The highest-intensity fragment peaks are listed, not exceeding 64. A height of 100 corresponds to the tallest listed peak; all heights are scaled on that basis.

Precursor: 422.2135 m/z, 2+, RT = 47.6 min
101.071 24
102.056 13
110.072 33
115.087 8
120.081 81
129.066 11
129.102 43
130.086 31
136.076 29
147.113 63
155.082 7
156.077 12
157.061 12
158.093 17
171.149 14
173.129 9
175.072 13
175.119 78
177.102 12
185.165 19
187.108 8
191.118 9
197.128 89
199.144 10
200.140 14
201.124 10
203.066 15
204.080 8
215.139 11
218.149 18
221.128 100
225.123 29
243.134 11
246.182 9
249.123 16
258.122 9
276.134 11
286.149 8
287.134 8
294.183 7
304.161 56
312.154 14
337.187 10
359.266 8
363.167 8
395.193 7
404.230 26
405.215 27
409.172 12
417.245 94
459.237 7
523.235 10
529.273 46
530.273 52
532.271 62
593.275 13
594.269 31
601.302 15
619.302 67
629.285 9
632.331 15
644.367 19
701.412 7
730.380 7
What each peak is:
ion	m/z
y3	417.245
a2	197.128
y1	175.119
y5	619.302
y4	532.271
y2	304.161
b2	225.123
imm(Q)	101.071
y1-NH3	158.093
b3	312.154
imm(E)	102.056
b4-H2O	409.172
b5-NH3	523.235
y2-NH3	287.134
y2-H2O	286.149
Peptide candidates: {"[-17.0265]-QLSDLER": "50%", "[-17.0265]-QISDLER": "50%"}
Leucine and isoleucine cannot be told apart here.
Precursor neutral mass: 842.412 Da

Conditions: The sample was digested using trypsin. Tandem mass spectra were obtained by HCD.